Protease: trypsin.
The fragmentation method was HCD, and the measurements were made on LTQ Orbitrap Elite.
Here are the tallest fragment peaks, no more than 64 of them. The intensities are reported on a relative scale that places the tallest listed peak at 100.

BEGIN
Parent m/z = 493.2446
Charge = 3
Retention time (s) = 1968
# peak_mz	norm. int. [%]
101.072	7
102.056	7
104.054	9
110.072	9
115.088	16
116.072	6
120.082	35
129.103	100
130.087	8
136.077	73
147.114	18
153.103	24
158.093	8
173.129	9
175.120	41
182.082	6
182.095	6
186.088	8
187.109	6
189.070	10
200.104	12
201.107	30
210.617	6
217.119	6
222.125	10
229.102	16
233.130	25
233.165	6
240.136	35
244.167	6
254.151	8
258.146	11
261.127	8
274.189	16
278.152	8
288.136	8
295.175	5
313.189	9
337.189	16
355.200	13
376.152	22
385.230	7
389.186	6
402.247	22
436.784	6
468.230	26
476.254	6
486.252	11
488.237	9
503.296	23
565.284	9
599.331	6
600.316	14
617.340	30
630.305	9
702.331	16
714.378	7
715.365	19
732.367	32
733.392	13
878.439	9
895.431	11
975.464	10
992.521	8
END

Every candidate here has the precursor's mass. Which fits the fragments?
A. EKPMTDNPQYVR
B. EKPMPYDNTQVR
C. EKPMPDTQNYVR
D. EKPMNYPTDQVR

Choice B (EKPMPYDNTQVR). Matched b and y ions by option: 4 for A, 9 for B, 5 for C and 7 for D.

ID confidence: 99%
Fragment ions: Imm-Y 136.077; y(1)+ 175.120; b(2)-H2O+ 240.136; y(6)+ 732.367; y(5)+ 617.340; int(PM-CO) 201.107; b(4)-H2O+ 468.230; int(PY-CO) 233.130; y(4)+ 503.296; y(3)+ 402.247; int(PYD) 376.152; b(3)-H2O+ 337.189; y(2)+ 274.189; int(PM) 229.102; y(5)-NH3+ 600.316; b(3)+ 355.200; y(7)+ 895.431; b(2)+ 258.146; y(8)-NH3+ 975.464; b(5)-H2O+ 565.284; Imm-M 104.054; y(8)-NH3++ 488.237; int(PY) 261.127; y(1)-NH3+ 158.093; Imm-Q 101.072; a(1)+ 102.056; y(5)-H2O+ 599.331